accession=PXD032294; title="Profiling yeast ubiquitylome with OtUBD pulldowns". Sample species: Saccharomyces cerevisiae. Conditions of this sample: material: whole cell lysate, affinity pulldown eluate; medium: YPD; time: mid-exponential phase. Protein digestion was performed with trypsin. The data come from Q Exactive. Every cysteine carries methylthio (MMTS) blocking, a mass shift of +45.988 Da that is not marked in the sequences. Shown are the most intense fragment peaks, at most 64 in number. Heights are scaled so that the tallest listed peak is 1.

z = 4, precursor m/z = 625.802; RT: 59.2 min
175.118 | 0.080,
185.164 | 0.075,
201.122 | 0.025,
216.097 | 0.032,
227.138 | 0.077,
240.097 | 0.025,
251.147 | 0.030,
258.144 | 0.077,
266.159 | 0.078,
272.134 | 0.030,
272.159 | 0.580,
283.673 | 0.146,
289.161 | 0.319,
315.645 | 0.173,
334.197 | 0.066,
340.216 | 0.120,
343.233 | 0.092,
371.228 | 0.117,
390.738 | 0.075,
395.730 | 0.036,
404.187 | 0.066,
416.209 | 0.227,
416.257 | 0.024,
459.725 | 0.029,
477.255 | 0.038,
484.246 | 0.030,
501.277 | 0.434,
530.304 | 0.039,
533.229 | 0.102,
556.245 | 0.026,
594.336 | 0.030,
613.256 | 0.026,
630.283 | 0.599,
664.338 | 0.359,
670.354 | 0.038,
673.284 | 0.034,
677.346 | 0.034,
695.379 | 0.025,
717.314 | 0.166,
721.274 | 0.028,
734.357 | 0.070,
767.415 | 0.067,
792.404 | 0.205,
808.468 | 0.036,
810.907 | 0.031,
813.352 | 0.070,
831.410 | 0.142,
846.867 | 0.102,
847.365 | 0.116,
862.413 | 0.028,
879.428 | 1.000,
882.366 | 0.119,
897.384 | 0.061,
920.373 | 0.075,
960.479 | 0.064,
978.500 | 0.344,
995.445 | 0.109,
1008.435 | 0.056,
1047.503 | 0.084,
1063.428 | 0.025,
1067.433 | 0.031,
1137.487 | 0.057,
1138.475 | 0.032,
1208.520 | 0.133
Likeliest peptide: HKQTVLTPSYHAEQYSPEDNR
Reliability: 0.99
Modified residues: none | Calculated monoisotopic mass: 2499.1779 Da | Cleavages seen: 15 of 20 | Protein match: Glutamine-dependent NAD(+) synthetase (QNS1, P38795) | Precursor neutral mass: 2499.179 Da | Order not fixed by the main ion series: H1-K2, Q3-V5, P8-Y10
Ion assignments: 175.118 y1, 289.161 y2, 404.187 y3, 533.229 y4, 630.283 y5, 315.645 y5++, 717.314 y6, 1008.435 y8, 1137.487 y9, 1208.520 y10, 673.284 y11++, 846.867 y14++, 897.384 y15++, 266.159 b2, 594.336 b5, 808.468 b7, 810.907 b14++, 272.134 y2-NH3, 613.256 y5-NH3, 477.255 b4-H2O, 395.730 b7-H2O++, 847.365 y14++ iso1